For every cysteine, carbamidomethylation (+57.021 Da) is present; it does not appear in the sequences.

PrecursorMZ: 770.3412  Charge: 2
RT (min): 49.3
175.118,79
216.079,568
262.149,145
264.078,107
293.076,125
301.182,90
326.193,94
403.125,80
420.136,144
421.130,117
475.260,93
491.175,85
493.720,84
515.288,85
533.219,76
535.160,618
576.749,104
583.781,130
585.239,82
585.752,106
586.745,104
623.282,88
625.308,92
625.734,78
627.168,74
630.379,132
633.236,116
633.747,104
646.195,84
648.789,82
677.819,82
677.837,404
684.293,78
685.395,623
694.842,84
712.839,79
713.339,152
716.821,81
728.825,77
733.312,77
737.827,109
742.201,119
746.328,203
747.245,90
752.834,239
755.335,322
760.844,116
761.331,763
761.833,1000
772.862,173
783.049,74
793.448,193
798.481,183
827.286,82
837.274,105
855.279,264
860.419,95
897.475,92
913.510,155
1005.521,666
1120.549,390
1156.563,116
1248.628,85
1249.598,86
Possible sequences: {"CMQDPDYEQLLK": "90%"}
Precursor mass error: -4.3 ppm
Intensity explained: 38%
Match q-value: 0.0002
Neutral mass: 1538.668 Da
Residues the ladder does not order: C1-M2, P5-D6, E8-K12
Fragment assignments:
420.136	b3
491.175	internal DPDY
535.160	b4
630.379	y5
746.328	internal PDYEQL
747.245	b6
761.331	parent-H2O++
761.833	parent-NH3++
793.448	y6
1005.521	y8
1120.549	y9
1248.628	y10

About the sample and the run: Organism: Homo sapiens. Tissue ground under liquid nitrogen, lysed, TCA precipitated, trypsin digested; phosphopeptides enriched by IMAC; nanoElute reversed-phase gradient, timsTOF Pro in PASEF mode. Experimental condition: material: esophagogastric junction tissue. Protease: trypsin.